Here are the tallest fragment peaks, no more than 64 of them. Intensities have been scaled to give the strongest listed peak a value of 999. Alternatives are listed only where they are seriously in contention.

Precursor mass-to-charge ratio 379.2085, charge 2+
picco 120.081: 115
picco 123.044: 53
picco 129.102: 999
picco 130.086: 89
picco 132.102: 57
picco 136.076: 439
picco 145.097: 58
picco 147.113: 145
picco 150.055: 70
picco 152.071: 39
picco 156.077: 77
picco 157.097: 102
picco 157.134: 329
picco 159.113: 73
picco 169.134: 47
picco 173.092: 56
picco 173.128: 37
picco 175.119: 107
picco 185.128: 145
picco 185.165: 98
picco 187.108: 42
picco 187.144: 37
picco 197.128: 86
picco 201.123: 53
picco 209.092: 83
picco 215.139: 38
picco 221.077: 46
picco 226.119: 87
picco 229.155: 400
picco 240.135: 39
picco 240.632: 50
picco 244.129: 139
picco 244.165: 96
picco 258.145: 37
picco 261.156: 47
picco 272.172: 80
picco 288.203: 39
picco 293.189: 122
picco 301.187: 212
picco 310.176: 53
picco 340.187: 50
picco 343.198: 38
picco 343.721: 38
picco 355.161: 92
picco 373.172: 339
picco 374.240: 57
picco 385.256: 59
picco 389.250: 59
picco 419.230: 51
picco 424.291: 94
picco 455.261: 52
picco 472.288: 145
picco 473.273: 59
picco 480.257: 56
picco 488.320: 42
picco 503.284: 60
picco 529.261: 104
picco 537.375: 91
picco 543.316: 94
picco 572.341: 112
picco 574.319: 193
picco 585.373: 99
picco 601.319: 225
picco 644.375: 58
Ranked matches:
- GVDKEPL - 75%
Labelled peaks: 129.102: a2 | 132.102: y1 | 157.097: b2 | 229.155: y2 | 244.129: a3 | 340.187: y3-H2O | 343.198: VDK internal | 355.161: DKE-H2O internal | 373.172: DKE internal | 529.261: b5 | 601.319: y5

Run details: Proteolysis: trypsin. Instrument | Q Exactive.